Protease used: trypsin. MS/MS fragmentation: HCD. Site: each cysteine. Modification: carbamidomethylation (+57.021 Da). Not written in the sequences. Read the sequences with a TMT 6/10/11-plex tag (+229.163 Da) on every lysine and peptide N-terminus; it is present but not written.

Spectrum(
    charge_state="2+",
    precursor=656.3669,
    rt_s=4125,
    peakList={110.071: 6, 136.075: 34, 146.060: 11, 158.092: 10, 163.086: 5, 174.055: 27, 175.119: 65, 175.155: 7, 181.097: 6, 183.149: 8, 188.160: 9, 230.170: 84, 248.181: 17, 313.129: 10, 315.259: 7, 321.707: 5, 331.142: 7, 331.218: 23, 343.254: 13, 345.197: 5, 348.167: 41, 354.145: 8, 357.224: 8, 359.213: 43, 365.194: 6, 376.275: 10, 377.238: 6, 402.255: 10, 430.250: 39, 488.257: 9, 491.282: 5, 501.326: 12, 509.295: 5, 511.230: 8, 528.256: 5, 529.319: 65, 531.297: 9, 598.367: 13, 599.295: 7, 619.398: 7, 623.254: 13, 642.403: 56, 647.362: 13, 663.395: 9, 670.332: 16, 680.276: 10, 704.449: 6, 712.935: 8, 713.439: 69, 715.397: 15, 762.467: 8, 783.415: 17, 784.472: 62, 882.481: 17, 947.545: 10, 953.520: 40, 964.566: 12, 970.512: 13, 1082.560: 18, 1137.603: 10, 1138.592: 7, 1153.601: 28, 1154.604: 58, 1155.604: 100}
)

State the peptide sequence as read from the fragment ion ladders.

The precursor at m/z 656.3669, charge 2+, has a neutral mass of 1310.719 Da.

Reading from the C-terminal end, the y series starts at water plus a proton (19.018):
y1 175.119: +156.101 = R
y2 365.194: +190.075 = W(+3.99)
y3 528.256: +163.062 = Y
y4 599.295: +71.039 = A
y5 670.332: +71.037 = A
y6 783.415: +113.083 = L/I
y7 882.481: +99.066 = V
y8 953.520: +71.039 = A
Last y -> MH+ (whole peptide): 358.21 = E with the terminal +229.16

Stepping through the b ions from the N-terminus, beginning from a proton (1.007):
b1 359.213: +358.206 = E with the terminal +229.16
b2 430.250: +71.037 = A
b3 529.319: +99.069 = V
b4 642.403: +113.084 = L/I
b5 713.439: +71.036 = A
b6 784.472: +71.033 = A
b7 947.545: +163.073 = Y
Taking water and the last b ion from MH+ leaves 346.17 = an unresolved gap

Peptide match EAVLAAYW[Trp->Kynurenin]R; calc. mass 1310.719 Da. These steps cannot tell L from I.

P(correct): 90%
Fragment matches: immonium Y at 136.075, y1-NH3 at 158.092, y1 at 175.119, whole tag at 230.170, a1 at 331.218, y2-NH3 at 348.167, YW[Trp->Kynurenin] internal at 354.145, b1 at 359.213, y2 at 365.194, a2 at 402.255, b2 at 430.250, a3 at 501.326, y3-NH3 at 511.230, y3 at 528.256, b3 at 529.319, y4 at 599.295, b4 at 642.403, p-H2O++ at 647.362, y5 at 670.332, b5 at 713.439, y6 at 783.415, b6 at 784.472, y7 at 882.481, b7 at 947.545, y8 at 953.520